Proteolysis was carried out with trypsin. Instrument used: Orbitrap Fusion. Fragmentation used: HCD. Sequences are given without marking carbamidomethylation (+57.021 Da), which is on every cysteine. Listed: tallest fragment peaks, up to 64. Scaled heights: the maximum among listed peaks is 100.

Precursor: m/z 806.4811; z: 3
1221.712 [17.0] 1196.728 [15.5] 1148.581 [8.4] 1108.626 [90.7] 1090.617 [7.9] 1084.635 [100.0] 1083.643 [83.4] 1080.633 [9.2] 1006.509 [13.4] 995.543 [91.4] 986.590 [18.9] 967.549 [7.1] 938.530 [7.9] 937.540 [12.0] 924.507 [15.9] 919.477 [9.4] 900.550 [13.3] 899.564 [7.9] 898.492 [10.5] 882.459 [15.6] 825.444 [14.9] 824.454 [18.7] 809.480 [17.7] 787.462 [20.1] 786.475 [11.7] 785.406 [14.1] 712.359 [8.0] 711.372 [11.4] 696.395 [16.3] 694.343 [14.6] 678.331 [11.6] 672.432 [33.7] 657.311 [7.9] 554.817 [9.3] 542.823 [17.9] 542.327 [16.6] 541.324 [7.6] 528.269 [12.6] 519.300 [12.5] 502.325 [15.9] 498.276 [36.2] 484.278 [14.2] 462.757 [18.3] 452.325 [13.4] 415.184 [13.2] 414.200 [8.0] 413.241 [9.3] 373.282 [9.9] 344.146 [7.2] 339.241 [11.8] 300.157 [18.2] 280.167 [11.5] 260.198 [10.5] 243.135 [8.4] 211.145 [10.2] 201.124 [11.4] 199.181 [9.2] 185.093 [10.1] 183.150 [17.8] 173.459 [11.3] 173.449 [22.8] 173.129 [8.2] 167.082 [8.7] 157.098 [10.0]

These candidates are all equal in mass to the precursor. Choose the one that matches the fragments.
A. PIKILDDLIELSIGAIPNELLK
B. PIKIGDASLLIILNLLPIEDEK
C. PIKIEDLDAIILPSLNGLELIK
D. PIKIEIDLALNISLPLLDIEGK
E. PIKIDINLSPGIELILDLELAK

Option C. Matched b and y ions stand at 6 for A, 3 for B, 22 for C, 8 for D and 3 for E.

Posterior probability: 99%
What each peak is: int PS-CO = 157.098 | int PS-H2O = 167.082 | int SL-CO = 173.129 | a2 = 183.150 | int PS = 185.093 | int SL = 201.124 | b2 = 211.145 | int IE = 243.135 | y2 = 260.198 | int LDA = 300.157 | b3 = 339.241 | int DLD = 344.146 | y3 = 373.282 | int LDAI = 413.241 | int NGLE = 414.200 | int DLDA = 415.184 | b4 = 452.325 | b8^2 = 462.757 | b9^2 = 498.276 | y4 = 502.325 | y10^2 = 542.327 | b10^2 = 554.817 | y6 = 672.432 | b6 = 696.395 | y7 = 786.475 | b7 = 809.480 | y8 = 899.564 | b8 = 924.507 | a9 = 967.549 | y9 = 986.590 | b9 = 995.543 | a10 = 1080.633 | y10 = 1083.643 | b10-H2O = 1090.617 | b10 = 1108.626 | y11 = 1196.728 | b11 = 1221.712